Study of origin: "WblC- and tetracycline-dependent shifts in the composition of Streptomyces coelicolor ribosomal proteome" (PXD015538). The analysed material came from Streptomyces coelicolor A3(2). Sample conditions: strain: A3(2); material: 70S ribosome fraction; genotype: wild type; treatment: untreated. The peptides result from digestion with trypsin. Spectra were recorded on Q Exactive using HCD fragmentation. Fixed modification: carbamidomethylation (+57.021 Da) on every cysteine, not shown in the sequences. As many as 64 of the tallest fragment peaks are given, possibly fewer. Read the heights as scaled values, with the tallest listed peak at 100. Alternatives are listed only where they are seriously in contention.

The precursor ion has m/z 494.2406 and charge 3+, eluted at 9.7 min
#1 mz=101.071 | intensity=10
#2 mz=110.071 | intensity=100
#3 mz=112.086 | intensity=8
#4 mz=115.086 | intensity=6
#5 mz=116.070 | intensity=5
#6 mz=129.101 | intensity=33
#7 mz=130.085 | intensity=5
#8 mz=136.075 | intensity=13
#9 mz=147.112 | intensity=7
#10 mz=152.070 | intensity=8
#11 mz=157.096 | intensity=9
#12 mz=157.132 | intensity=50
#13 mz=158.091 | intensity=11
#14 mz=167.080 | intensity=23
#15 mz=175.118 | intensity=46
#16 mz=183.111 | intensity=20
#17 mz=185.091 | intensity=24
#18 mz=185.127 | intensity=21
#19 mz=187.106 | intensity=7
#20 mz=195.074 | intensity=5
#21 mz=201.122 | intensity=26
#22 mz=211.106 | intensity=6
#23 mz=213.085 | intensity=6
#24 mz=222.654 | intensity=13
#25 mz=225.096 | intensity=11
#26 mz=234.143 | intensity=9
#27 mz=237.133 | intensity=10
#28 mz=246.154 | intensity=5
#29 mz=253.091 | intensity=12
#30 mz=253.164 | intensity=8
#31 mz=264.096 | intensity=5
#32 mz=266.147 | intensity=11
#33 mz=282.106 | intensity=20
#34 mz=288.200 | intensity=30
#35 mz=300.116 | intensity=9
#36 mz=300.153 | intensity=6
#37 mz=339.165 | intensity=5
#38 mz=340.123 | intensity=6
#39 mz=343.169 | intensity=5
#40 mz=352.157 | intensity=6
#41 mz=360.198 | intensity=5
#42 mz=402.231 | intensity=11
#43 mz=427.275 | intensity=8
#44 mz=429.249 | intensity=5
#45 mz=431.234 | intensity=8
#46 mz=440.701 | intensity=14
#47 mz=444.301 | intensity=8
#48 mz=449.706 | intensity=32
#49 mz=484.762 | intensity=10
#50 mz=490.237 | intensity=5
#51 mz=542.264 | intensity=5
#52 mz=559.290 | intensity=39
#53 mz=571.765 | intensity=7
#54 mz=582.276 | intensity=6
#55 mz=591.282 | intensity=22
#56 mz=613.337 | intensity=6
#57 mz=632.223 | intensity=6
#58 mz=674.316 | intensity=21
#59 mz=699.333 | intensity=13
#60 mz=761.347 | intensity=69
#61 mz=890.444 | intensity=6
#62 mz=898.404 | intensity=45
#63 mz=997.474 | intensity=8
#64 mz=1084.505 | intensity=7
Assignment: LADPSVHSDQANAR, 99%
Modifications: none; Calculated mass: 1479.7066 Da; Explained intensity: 68%; Backbone bonds with an ion: 12 of 13; Protein match: Peptide chain release factor 1 (prfA, Q9K4E4); Taxon: Streptomyces coelicolor; Neutral mass: 1479.700 Da; Order taken from the database: L1-A2
Ions assigned:
101.071	immonium Q
110.071	immonium H
112.086	immonium R-17
157.096	int PS-28
157.132	a2
158.091	y1-17
167.080	int PS-18
175.118	y1
185.091	int PS
185.127	b2
187.106	int SV
213.085	int DP
225.096	int HS
237.133	int VH
246.154	y2
282.106	int DPS-18
300.116	int DPS
300.153	b3
340.123	int HSD
343.169	y3-17
360.198	y3
431.234	y4
440.701	y8-18(2+)
449.706	y8(2+)
490.237	y9-18(2+)
542.264	y5-17
559.290	y5
582.276	y11-18(2+)
591.282	y11(2+)
674.316	y6
761.347	y7
898.404	y8
997.474	y9
1084.505	y10